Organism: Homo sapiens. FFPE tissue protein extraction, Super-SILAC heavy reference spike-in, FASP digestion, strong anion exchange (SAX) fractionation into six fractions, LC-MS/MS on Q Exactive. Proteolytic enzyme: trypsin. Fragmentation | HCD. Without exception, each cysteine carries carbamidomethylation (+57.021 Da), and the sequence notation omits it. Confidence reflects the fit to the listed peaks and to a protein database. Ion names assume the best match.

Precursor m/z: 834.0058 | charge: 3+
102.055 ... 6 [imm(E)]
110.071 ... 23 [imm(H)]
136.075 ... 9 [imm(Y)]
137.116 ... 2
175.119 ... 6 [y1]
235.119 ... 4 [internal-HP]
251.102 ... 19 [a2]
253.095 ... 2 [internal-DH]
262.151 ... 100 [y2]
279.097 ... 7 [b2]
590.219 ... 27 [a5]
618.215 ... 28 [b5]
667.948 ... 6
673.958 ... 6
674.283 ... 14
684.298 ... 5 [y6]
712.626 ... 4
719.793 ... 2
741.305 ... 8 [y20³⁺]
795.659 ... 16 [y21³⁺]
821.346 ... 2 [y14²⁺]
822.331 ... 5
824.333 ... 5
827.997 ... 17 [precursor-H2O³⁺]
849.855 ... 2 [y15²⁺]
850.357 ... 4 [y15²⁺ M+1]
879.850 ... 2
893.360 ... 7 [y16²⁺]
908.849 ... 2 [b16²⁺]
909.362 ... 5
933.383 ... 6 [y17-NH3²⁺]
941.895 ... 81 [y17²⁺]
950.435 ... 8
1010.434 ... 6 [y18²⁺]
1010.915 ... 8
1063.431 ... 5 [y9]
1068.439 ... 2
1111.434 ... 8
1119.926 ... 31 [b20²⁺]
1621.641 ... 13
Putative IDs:
- DYSDHPSGGSYRDSYESYGN[Deamidated]SR, fairly high, 90%
Mods: deamidation on N20
Calculated monoisotopic mass: 2498.9847 Da
Precursor error: +4.3 ppm
Bond coverage: 11 of 21
Measured neutral mass: 2498.996 Da
Residues the ladder does not order: S3-D4, G9-D13, S14-E16, S17-N20